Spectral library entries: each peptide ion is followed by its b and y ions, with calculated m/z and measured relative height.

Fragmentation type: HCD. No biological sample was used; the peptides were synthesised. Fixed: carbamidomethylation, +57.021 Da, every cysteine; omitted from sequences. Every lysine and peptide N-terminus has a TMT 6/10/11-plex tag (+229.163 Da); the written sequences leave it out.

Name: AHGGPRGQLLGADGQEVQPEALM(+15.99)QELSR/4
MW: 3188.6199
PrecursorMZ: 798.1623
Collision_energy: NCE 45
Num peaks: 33
175.119 38 y1
262.151 13 y2
301.207 34 b1
330.853 5 b8(3+)
368.547 4 b9(3+)
375.235 19 y3
403.235 4 b6(2+)
425.249 3 b11(3+)
431.746 10 b7(2+)
438.266 20 b2
487.270 32 b13(3+)
495.288 12 b3
495.775 38 b8(2+)
504.278 11 y4
506.278 2 b14(3+)
552.309 69 b4
608.859 41 b10(2+)
632.336 18 y5
637.370 68 b11(2+)
672.889 27 b12(2+)
730.402 100 b13(2+)
758.913 31 b14(2+)
779.372 7 y6
805.463 4 b6
822.942 40 b15(2+)
887.463 25 b16(2+)
892.456 4 y7
963.493 9 y8
990.543 3 b8
1092.535 5 y9
1103.627 5 b9
1189.588 13 y10
1459.797 7 b13

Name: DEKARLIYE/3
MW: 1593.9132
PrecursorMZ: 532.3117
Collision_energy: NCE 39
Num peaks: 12
148.060 48 y1
311.124 89 y2
345.197 70 b1
416.252 100 b3(2+)
451.771 63 b4(2+)
529.822 26 b5(2+)
561.348 30 y7(2+)
586.364 11 b6(2+)
625.869 82 y8(2+)
642.906 15 b7(2+)
693.393 7 y5
764.430 11 y6

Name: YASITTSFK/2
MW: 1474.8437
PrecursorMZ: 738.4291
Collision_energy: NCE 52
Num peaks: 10
376.276 27 y1
393.234 100 b1
463.281 2 y6(2+)
464.271 62 b2
551.303 49 b3
610.376 4 y3
664.387 6 b4
711.424 2 y4
765.434 3 b5
812.472 1 y5

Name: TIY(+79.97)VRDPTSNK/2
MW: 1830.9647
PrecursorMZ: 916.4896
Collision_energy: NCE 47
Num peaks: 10
331.218 100 b1
376.276 51 y1
444.302 73 b2
490.319 14 y2
577.351 14 y3
678.398 6 y4
687.332 27 b3
775.451 40 y5
786.400 9 b4
1057.528 5 b6

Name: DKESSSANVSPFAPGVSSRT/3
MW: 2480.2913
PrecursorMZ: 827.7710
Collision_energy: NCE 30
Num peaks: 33
345.197 5 b1
351.731 1 b2(2+)
352.190 7 y7(2+)
363.199 1 y3
387.709 2 y8(2+)
416.252 7 b3(2+)
450.231 5 y4
459.768 3 b4(2+)
503.284 5 b5(2+)
509.769 11 y10(2+)
546.800 11 b6(2+)
549.299 1 y5
553.285 4 y11(2+)
582.319 22 b7(2+)
606.321 3 y6
639.341 100 b8(2+)
688.875 64 b9(2+)
703.373 40 y7
732.391 69 b10(2+)
774.410 11 y8
780.917 3 b11(2+)
854.451 9 b12(2+)
889.970 9 b13(2+)
921.479 5 y9
1005.562 1 b5
1018.532 33 y10
1069.058 2 y19(2+)
1105.564 19 y11
1204.632 3 y12
1277.674 3 b8
1318.675 2 y13
1376.742 3 b9
1463.774 4 b10

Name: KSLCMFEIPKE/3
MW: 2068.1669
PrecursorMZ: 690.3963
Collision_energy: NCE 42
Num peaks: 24
148.060 2 y1
294.218 6 b1(2+)
301.689 3 y3(2+)
337.734 16 b2(2+)
394.276 17 b3(2+)
474.291 72 b4(2+)
505.318 19 y2
539.811 38 b5(2+)
587.428 10 b1
602.371 100 y3
613.346 22 b6(2+)
674.460 6 b2
677.867 29 b7(2+)
715.455 12 y4
734.409 1 b8(2+)
787.544 4 b3
844.498 4 y5
947.575 6 b4
991.566 3 y6
1078.615 5 b5
1122.607 1 y7
1225.684 4 b6
1282.637 1 y8
1354.726 7 b7

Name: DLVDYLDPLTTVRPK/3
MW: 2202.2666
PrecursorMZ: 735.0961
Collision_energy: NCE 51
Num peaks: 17
345.197 100 b1
376.276 16 y1
458.281 48 b2
473.328 61 y2
557.350 19 b3
570.869 4 y8(2+)
629.430 2 y3
672.377 85 b4
728.498 1 y4
766.456 1 y11(2+)
829.546 2 y5
835.440 12 b5
930.593 4 y6
948.524 2 b6
1043.677 2 y7
1063.551 9 b7
1140.730 11 y8

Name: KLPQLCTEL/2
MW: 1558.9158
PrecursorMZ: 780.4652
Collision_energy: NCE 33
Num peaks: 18
261.145 2 y2
362.192 4 y3
463.315 56 b4(2+)
519.857 48 b5(2+)
522.223 6 y4
587.428 31 b1
599.873 79 b6(2+)
635.307 2 y5
650.397 58 b7(2+)
700.512 34 b2
714.918 100 b8(2+)
797.565 1 b3
860.418 12 y7
925.624 13 b4
973.502 4 y8
1038.708 11 b5
1198.738 5 b6
1299.786 2 b7

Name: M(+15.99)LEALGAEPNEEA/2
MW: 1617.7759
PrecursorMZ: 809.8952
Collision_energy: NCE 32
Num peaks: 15
219.098 5 y2
348.140 5 y3
377.206 7 b1
462.183 5 y4
490.290 6 b2
559.236 85 y5
619.332 16 b3
688.278 3 y6
690.369 29 b4
803.453 35 b5
860.475 22 b6
931.512 35 b7
1060.555 100 b8
1271.650 2 b10
1400.693 1 b11

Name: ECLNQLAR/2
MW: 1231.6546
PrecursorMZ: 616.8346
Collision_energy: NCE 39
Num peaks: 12
175.119 100 y1
246.156 12 y2
359.213 25 b1
487.299 6 y4
519.243 38 b2
601.342 9 y5
632.328 25 b3
714.426 7 y6
746.370 29 b4
874.429 48 b5
987.513 10 b6
1058.550 9 b7

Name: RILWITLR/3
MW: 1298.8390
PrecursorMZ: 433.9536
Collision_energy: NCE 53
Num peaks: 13
175.119 100 y1
193.639 51 b1(2+)
288.203 14 y2
306.723 13 b3(2+)
386.271 43 b1
389.251 24 y3
399.763 8 b4(2+)
499.355 5 b2
502.335 16 y4
612.439 8 b3
688.414 5 y5
798.519 3 b4
801.498 1 y6

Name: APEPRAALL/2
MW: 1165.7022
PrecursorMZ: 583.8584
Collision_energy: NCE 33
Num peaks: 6
301.207 30 b1
390.732 9 b5(2+)
518.311 9 b8(2+)
527.303 100 b3
640.414 61 y6
866.509 22 y8